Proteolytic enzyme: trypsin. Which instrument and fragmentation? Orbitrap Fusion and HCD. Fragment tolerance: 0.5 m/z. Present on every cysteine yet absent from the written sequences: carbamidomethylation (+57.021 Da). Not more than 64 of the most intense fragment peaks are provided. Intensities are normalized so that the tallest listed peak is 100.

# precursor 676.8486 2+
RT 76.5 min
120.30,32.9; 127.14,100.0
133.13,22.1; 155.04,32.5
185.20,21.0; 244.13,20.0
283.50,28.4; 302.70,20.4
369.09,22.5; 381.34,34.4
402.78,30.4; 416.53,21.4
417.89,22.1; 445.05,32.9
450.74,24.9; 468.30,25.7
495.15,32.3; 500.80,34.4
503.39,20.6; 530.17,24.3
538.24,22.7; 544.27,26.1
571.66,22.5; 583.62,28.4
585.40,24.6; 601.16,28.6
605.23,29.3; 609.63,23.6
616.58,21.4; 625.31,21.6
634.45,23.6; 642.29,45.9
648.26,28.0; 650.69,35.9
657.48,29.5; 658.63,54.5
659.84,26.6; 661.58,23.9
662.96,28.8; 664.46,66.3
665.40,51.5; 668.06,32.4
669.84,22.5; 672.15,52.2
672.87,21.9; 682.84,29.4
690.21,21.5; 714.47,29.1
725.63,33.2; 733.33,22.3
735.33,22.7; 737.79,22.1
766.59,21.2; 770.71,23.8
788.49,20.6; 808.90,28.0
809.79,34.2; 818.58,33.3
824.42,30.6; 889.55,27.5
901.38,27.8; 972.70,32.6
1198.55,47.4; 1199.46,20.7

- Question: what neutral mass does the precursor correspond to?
  Computed: 1351.683 Da. Method: (m/z − 1.00728) × 2.

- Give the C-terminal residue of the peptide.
  That is lysine (K).

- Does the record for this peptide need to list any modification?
  No, nothing to report.

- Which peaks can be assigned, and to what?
  120.30: immonium F | 127.14: a2 | 155.04: b2 | 381.34: y3 or b4 | 402.78: y6^2 | 657.48: y5 | 668.06: parent-18^2 | 901.38: y7 | 972.70: y8 | 1198.55: y10 | 1199.46: y10 M+1

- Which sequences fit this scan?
  GPPEAPFYLSFK - 95%